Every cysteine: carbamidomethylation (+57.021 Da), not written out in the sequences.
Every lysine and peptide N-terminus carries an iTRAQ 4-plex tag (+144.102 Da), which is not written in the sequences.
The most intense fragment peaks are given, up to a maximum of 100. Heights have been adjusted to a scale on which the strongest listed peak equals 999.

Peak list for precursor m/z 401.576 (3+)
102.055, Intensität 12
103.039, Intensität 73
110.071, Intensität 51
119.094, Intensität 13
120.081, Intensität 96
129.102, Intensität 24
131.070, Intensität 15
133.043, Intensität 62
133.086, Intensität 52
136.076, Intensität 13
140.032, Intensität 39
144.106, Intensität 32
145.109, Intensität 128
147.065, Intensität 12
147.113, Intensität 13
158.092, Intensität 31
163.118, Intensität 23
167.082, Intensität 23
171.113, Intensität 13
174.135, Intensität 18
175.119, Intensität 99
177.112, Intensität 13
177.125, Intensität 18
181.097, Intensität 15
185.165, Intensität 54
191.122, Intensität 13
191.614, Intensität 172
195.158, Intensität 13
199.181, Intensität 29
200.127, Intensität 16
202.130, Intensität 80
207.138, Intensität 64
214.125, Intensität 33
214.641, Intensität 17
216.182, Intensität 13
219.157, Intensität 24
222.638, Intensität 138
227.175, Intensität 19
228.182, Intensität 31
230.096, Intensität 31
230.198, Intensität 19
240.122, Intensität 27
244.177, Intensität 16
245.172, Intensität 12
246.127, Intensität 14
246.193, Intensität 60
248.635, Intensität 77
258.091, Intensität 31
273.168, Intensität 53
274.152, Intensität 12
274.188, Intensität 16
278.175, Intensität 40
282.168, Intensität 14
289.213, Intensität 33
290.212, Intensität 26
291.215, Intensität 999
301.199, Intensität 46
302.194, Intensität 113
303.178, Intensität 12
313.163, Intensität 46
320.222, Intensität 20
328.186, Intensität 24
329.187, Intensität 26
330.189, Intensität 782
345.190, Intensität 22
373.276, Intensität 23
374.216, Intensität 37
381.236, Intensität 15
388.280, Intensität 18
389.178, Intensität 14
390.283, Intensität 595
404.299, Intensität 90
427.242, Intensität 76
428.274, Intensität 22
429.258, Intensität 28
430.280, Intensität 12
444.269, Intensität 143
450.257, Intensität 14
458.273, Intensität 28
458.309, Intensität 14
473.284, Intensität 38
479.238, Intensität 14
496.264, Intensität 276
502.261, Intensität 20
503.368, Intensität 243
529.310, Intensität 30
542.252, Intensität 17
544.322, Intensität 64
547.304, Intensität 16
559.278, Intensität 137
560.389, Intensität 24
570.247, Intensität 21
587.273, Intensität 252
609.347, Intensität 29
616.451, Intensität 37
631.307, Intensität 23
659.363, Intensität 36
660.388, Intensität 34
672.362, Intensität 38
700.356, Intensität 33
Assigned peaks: imm. C(cam) 133.043, intact tag 145.109, a1 174.135, int IL-28 199.181, b1 202.130, int IL 227.175, int PC-28 230.096, int PC 258.091, y1-17 274.188, y1 291.215, a2 302.194, b2-17 313.163, b2 330.189, y2 390.283, b3 427.242, y3 503.368, a4 559.278, b4-17 570.247, b4 587.273, y4 616.451, a5 672.362, b5 700.356
Peptide: GQPCILVK
Match confidence: secure, 99%
Alternatives: none
PTMs: only the fixed ones | Share of listed intensity explained: 57% | Bond coverage: 7 of 7 | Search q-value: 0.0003 | Protein: Sodium/potassium-transporting ATPase subunit beta-3 (Atp1b3, P97370) | Species: Mus musculus

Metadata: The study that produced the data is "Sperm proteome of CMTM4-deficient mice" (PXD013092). Sample from Mus musculus. Sample details: material: sperm; itraq mix: Cmtm4 knockout and wild type. Proteins were proteolysed with trypsin. Recorded on Q Exactive.